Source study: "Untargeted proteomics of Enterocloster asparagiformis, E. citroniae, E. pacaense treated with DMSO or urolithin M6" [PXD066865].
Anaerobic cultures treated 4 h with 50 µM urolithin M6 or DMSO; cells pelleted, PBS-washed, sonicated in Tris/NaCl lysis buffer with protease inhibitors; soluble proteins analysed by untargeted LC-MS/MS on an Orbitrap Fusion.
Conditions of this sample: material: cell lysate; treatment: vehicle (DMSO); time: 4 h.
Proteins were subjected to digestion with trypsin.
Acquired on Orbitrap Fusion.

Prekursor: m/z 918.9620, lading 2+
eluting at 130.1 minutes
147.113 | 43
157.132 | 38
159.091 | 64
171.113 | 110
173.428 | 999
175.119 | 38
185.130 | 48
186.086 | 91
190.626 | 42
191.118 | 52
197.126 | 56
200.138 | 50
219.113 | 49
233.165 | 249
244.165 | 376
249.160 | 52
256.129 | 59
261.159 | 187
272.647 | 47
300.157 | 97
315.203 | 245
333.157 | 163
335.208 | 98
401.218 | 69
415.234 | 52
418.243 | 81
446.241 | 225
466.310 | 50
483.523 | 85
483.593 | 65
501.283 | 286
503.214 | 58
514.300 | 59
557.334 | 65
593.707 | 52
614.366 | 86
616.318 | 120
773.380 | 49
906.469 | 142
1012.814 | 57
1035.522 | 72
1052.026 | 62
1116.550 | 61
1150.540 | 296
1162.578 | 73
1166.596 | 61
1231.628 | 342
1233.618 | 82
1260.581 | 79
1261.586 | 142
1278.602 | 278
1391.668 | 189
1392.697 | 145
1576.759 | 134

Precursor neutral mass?
1835.909 Da, calculated as (m/z − 1.00728) × 2.

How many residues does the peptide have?
15 residues in total.

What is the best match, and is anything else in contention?
IFGQLQDEYEIWAPK [99%]

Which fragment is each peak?
147.11 [y1+ +K]; 244.17 [y2+ +P]; 315.20 [y3+ +A]; 501.28 [y4+ +W]; 614.37 [y5+ +I]; 906.47 [y7+ +YE]; 1035.52 [y8+ +E]; 1150.54 [y9+ +D]; 1278.60 [y10+ +Q]; 1391.67 [y11+ +L]; 1576.76 [y13+ +GQ]; 261.16 [b2+ +IF]; 446.24 [b4+ +GQ]; 1260.58 [y10-H2O+]; 1261.59 [y10-NH3+]; 233.17 [a2+]; 418.24 [a4+]; 186.09 [internal GQ]; 333.16 [internal FGQ]; 159.09 [imm. W]

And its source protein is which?
Anaerobic sulfite reductase subunit A (ABID13_000174, A0ABV2FRD3, Enterocloster citroniae), residues 13 to 27 (shared; other genes: 2).